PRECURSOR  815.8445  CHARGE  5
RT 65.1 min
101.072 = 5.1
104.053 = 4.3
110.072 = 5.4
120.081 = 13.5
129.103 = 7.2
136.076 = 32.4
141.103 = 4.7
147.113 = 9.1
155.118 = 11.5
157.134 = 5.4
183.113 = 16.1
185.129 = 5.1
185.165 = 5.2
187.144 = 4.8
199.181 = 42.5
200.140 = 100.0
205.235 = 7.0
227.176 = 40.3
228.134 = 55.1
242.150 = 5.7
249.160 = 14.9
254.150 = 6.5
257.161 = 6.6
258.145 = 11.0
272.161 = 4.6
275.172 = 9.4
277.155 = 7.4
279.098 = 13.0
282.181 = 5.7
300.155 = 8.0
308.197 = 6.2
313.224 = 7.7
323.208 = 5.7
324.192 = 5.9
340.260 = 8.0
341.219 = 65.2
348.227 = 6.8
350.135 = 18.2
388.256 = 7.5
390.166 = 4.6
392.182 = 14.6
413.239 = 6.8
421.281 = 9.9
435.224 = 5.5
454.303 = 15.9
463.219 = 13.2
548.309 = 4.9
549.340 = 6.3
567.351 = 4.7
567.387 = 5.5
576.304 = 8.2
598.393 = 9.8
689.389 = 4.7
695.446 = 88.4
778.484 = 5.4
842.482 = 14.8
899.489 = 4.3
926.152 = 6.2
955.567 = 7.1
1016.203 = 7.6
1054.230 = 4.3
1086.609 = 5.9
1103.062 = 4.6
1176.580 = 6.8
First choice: NLLILYDAIGTLADSVGHHLNKPEYIQMLM(+15.99)PPLIQK
Reliability: good, 90%
Theoretical neutral mass: 4074.1686 Da; Error: +4.3 ppm; Intensity explained: 85%; Source protein: Transportin-1 (TNPO1, Q92973); Measured neutral mass: 4074.186 Da; Residues the ladder does not order: N1-L2, Y6-I9, G10-M28, P32-L33
Interpreted peaks:
- 200.140: a2
- 695.446: y6
- 341.219: b3
- 228.134: b2
- 199.181: int(LL-CO)
- 227.176: int(LL)
- 136.076: immonium Y
- 350.135: int(YDA)
- 454.303: b4
- 249.160: int(LY-CO)
- 842.482: y7
- 392.182: int(LYD)
- 463.219: int(LYDA)
- 279.098: int(YD)
- 258.145: y2-NH3
- 421.281: int(PPLI)
- 598.393: y5
- 275.172: y2
- 147.113: y1
- 300.155: int(DAI)
- 340.260: int(LLI)
- 313.224: a3
- 1016.203: y27³⁺
- 388.256: y3
- 277.155: int(LY)
- 129.103: y1-H2O
- 955.567: y8
- 348.227: y6²⁺
- 257.161: y2-H2O
- 254.150: int(IGT-H2O)
- 549.340: int(PPLIQ)
- 308.197: int(PPL)
- 324.192: b3-NH3
- 242.150: int(IQ)
- 323.208: b3-H2O
- 567.387: b5
- 778.484: y7-CH4SO
- 157.134: int(AI-CO)
- 110.072: immonium H
- 185.129: int(AI)
- 101.072: immonium Q
- 390.166: int(PEY)
- 272.161: int(IGT)
- 899.489: b8-NH3
- 104.053: immonium M

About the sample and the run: Biological source: Homo sapiens. Peptides were generated by digestion with trypsin. Dissociation method: HCD.